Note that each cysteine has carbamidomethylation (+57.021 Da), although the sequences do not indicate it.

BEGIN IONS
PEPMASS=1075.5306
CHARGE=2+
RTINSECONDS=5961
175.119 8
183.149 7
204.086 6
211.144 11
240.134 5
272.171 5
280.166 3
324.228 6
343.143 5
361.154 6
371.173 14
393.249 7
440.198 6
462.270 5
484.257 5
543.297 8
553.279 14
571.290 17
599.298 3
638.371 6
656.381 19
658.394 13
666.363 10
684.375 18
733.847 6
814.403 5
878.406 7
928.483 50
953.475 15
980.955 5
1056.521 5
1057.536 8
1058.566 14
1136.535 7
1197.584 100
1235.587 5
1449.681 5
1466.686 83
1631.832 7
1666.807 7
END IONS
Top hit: LPLCSLPGDPGDGPQTELQR - 0.90
Modifications: only the fixed ones
Molecular formula: C91H148N26O32S
Precursor mass error: -0.3 ppm
Explained intensity: 77%
Cleavages seen: 8 of 19
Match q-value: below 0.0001
Observed mass: 2149.047 Da
Interpreted peaks: {"y1": 175.119, "a2": 183.149, "b2": 211.144, "b3": 324.228, "int(LCS-H2O)": 343.143, "int(LCS)": 361.154, "int(PLC)": 371.173, "b4": 484.257, "a5": 543.297, "b5-H2O": 553.279, "b5": 571.290, "y11²⁺": 599.298, "a6": 656.381, "b6-H2O": 666.363, "b6": 684.375, "y14²⁺": 733.847, "y8": 928.483, "b9": 953.475, "y11": 1197.584, "y14": 1466.686, "y16": 1666.807}

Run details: Organism of origin: Mus musculus. Recorded for this sample: material: whole brain; genotype: microglia-specific Grb2 knockout (Cx3cr1-Cre Grb2 fl/fl); health: hydrocephalus. The proteins had been digested by trypsin. Spectra from Q Exactive Plus, fragmentation method HCD.